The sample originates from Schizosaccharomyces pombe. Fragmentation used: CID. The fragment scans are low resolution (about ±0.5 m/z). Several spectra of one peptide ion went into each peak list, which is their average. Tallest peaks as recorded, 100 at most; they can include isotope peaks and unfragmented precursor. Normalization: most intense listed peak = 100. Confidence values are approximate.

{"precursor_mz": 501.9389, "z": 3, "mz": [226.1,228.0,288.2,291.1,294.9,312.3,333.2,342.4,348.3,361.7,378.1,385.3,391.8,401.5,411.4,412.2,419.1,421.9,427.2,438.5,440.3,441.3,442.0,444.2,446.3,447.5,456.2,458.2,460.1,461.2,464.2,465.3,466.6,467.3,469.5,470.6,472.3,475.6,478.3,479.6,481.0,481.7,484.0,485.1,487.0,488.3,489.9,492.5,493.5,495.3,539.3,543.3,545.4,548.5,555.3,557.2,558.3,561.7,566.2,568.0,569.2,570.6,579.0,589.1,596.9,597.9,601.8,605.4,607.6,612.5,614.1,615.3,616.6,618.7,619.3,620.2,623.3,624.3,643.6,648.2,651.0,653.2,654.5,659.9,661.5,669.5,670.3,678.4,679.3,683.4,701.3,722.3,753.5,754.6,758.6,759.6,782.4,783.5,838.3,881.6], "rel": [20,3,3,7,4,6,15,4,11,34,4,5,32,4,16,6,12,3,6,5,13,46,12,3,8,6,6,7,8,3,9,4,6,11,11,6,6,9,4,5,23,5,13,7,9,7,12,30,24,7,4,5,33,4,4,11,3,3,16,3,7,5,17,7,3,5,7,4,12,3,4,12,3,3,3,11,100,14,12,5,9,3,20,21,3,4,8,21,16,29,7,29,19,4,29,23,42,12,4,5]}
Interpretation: KPC(cam)AIIVVGM(ox)AGSGK
Confidence in the match: firm, 99%
Modified residues: carbamidomethylation on C3 and oxidation on M10
Chemical formula: C64H114N18O19S2
Intensity explained: 39%
Organism: Schizosaccharomyces pombe
Peak assignments:
* 291.1 = y3
* 419.1 = y5
* 566.2 = y6
* 623.3 = y7
* 722.3 = y8
* 361.7 = y8++
* 411.4 = y9++
* 226.1 = b2
* 683.4 = b6
* 782.4 = b7
* 391.8 = b7++
* 441.3 = b8++
* 543.3 = b10++
* 579.0 = b11++
* 607.6 = b12++
* 651.0 = b13++
* 624.3 = y7 isotope
* 783.5 = b7 isotope